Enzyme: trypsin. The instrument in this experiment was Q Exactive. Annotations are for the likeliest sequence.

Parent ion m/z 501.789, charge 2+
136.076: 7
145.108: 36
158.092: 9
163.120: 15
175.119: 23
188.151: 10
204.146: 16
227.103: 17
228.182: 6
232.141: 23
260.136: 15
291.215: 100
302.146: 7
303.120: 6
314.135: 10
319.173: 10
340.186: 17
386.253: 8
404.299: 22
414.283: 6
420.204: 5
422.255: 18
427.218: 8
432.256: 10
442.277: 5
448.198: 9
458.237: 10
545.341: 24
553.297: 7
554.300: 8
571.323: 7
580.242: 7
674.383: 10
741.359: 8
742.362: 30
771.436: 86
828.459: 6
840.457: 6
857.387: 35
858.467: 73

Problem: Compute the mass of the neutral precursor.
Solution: First m/z − 1.00728, then × 2: 1001.563 Da.

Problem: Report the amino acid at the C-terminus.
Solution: R, arginine.

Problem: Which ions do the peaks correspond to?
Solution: 175.119 y1; 319.173 y3; 432.256 y4; 545.341 y5; 674.383 y6; 232.141 b1; 458.237 b3; 571.323 b4; 771.436 b6; 828.459 b7; 158.092 y1-NH3; 302.146 y3-NH3; 204.146 a1; 340.186 internal-PEI; 145.108 tag ion

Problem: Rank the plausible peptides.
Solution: (+144.10)-SPEIISGR, 99%

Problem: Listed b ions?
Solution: b1, b3, b4, b6 and b7.

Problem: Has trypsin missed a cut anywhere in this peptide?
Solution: Count: 0.

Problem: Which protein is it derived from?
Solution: Mitochondrial pyruvate carrier 1 (Mpc1, P63030), residues 47 to 54.